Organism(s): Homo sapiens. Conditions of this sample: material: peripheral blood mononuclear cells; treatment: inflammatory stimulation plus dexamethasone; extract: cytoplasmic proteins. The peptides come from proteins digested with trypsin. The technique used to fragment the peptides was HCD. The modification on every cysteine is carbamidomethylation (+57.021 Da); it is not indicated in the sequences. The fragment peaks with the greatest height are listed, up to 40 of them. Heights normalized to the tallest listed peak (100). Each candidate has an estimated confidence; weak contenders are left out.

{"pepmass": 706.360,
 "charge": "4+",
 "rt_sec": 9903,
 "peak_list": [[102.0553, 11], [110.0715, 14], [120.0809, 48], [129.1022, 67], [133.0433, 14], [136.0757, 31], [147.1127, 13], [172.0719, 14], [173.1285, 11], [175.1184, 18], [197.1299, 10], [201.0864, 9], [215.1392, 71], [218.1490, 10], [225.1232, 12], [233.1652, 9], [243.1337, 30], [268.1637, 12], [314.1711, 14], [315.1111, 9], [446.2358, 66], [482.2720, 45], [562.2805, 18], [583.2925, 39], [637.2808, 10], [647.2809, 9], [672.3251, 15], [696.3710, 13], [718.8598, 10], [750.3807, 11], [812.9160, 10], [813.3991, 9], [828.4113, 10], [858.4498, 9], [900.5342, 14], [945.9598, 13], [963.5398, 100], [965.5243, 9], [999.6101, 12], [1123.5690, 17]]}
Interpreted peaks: 175.1184 = y1 +R, 446.2358 = y4 +PSS, 583.2925 = y5 +H, 696.3710 = y6 +L, 963.5398 = y9 +PGL, 482.2720 = y9²⁺, 1123.5690 = y10 +C, 562.2805 = y10²⁺, 718.8598 = y13²⁺ +AEL, 243.1337 = b2 +EL, 314.1711 = b3 +A, 225.1232 = b2-H2O, 102.0553 = a1, 215.1392 = a2, 201.0864 = int. AE, 268.1637 = int. PGL, 315.1111 = int. CPG, 110.0715 = imm(H), 133.0433 = imm(C(cam))
Putative peptide: ELALGSN[+0.9840]KLGDVGMAELCPGLLHPSSR
How sure: 85%
Also possible: ELALGSNKLGDVGMAELCPGLLHPSSR selected as M+1 (prob. 5%)
Deamidation and a 13C precursor both add about 1 Da.
Molecular formula: C120H200N34O40S2 | Cleavages seen: 9 of 26